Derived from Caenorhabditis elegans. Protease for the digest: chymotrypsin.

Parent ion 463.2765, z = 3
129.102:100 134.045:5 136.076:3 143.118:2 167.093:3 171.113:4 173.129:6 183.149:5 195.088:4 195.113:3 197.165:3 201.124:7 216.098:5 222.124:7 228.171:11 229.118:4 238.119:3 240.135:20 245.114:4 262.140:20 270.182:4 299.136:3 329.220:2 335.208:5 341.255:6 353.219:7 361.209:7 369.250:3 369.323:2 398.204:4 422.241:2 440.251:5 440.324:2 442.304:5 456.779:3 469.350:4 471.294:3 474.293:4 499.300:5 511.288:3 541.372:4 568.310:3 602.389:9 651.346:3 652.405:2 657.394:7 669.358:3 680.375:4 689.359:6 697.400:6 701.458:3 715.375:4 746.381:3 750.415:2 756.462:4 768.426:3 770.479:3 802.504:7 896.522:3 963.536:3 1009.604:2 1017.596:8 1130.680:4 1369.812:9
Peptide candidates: {"EKLSQTVKIVKD": "99%"}
Mods: none | Chemical formula: C61H110N16O20 | Mass error: -0.4 ppm | Intensity explained: 35% | Backbone bonds with an ion: 9 of 11 | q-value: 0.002
Peak identities:
129.102 100 ?
134.045 5 y1
136.076 3 ?
143.118 2 ?
167.093 3 ?
171.113 4 ?
173.129 6 ?
183.149 5 ?
195.088 4 ?
195.113 3 ?
197.165 3 ?
201.124 7 ?
216.098 5 ?
222.124 7 ?
228.171 11 ?
229.118 4 ?
238.119 3 ?
240.135 20 b2-18
245.114 4 y2-17
262.140 20 y2
270.182 4 ?
299.136 3 ?
329.220 2 internal KLS
335.208 5 ?
341.255 6 internal VKI
353.219 7 b3-18
361.209 7 y3
369.250 3 ?
369.323 2 ?
398.204 4 ?
422.241 2 ?
440.251 5 b4-18
440.324 2 internal VKIV
442.304 5 internal TVKI
456.779 3 y8-18^2+
469.350 4 internal KIVK
471.294 3 ?
474.293 4 y4
499.300 5 ?
511.288 3 ?
541.372 4 ?
568.310 3 b5-18
602.389 9 y5
651.346 3 ?
652.405 2 ?
657.394 7 ?
669.358 3 b6-18
680.375 4 ?
689.359 6 ?
697.400 6 ?
701.458 3 y6
715.375 4 ?
746.381 3 ?
750.415 2 ?
756.462 4 ?
768.426 3 b7-18
770.479 3 ?
802.504 7 y7
896.522 3 b8-18
963.536 3 ?
1009.604 2 b9-18
1017.596 8 y9
1130.680 4 y10
1369.812 9 ?